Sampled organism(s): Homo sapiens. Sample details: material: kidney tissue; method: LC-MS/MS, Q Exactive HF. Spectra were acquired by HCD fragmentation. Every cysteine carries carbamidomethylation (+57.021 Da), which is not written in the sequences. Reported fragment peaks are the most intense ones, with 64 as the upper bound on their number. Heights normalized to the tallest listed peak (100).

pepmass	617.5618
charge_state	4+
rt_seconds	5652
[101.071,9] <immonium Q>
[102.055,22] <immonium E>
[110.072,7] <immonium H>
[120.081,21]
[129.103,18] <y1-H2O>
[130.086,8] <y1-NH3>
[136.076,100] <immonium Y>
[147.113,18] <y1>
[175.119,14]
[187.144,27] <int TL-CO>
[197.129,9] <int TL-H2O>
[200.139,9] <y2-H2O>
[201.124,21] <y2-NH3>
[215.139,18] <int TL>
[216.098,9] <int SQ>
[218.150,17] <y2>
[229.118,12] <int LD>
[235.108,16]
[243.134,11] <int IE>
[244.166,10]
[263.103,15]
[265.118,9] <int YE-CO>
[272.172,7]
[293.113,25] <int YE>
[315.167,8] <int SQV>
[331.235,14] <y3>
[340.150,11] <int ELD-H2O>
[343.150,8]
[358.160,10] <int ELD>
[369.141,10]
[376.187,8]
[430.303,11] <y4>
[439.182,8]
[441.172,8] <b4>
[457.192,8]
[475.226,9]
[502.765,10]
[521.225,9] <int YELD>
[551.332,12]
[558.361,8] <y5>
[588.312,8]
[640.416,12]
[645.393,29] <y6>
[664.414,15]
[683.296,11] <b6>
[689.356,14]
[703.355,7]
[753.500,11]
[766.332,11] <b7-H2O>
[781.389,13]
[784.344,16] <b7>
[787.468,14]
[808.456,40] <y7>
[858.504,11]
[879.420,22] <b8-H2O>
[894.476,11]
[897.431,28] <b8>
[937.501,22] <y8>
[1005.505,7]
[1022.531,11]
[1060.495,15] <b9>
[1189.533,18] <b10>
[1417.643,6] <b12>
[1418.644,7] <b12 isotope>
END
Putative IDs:
#1 TSDHIETLYELDIEYSQVLAK, 0.99
Formula: C110H171N25O39
Calculated monoisotopic mass: 2466.2166 Da
Error: +0.6 ppm
Share of listed intensity explained: 69%
Backbone bonds with an ion: 15 of 20
Order not shown by the fragments: T1-H4, I5-E6, L11-D12